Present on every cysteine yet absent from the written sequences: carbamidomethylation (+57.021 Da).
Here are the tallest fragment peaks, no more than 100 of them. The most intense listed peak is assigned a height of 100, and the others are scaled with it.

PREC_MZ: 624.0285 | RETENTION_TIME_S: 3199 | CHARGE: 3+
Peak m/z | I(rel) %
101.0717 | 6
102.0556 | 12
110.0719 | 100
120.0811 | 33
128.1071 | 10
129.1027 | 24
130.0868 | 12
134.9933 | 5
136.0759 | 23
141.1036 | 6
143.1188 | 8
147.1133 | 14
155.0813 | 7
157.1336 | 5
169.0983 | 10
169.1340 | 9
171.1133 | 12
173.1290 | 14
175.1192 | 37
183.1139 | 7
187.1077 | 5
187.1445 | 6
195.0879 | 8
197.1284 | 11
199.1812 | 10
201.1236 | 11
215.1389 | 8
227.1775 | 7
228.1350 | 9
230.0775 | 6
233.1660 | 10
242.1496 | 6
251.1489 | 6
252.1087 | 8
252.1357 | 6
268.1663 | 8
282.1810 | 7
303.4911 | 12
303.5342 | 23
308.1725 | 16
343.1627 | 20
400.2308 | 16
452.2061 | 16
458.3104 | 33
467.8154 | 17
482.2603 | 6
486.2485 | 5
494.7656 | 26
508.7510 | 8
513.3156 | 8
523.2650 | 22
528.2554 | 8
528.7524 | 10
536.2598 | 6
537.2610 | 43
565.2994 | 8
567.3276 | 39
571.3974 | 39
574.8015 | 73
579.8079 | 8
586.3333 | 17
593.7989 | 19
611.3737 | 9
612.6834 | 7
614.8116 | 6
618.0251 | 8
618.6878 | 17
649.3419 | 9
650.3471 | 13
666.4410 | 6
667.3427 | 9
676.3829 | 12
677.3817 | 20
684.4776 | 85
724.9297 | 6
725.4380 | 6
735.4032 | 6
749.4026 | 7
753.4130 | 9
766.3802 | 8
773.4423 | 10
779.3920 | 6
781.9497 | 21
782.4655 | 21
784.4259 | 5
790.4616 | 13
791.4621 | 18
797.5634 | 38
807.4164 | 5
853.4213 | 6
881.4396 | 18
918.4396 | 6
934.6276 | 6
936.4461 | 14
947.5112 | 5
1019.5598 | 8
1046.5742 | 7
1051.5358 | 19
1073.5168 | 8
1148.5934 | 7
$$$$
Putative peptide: LGHNNIGTEHILLGLIR
How sure: 0.99
Other candidates: none
PTMs: none | Chemical formula: C83H140N26O23 | Explained intensity: 49% | Bonds covered: 14 of 16 | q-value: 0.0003 | Neutral mass: 1869.064 Da
Ions assigned:
110.0719: imm. H
684.4776: y6+
537.2610: b10++
571.3974: y5+
567.3276: y15+++
797.5634: y7+
175.1192: y1+
458.3104: y4+
781.9497: y14++
593.7989: b11++
467.8154: y8++
586.3333: y16+++
308.1725: b3+
936.4461: b9+
650.3471: b12++
102.0556: imm. E
171.1133: b2+
773.4423: y14-NH3++
199.1812: int. IL-CO
528.7524: b10-NH3++
611.3737: y11++
649.3419: b6+
228.1350: int. NI
195.0879: int. GH
618.0251: parent-H2O+++
143.1188: a2+
528.2554: b10-H2O++
1073.5168: b10+
252.1087: int. HN
227.1775: int. IL
735.4032: b14++
251.1489: int. HI
536.2598: b5+
918.4396: b9-H2O+
934.6276: y8+
725.4380: y13++ iso1
724.9297: y13++
807.4164: b8+

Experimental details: Sample origin: Cohnella sp. The sample: strain: 56 VKM B-36720; genome: JAZDQE000000000; material: culture supernatant (secretome); extract: in-gel tryptic digest. Protease for the digest: trypsin. Mass spectrometer Q Exactive HF, fragmentation HCD.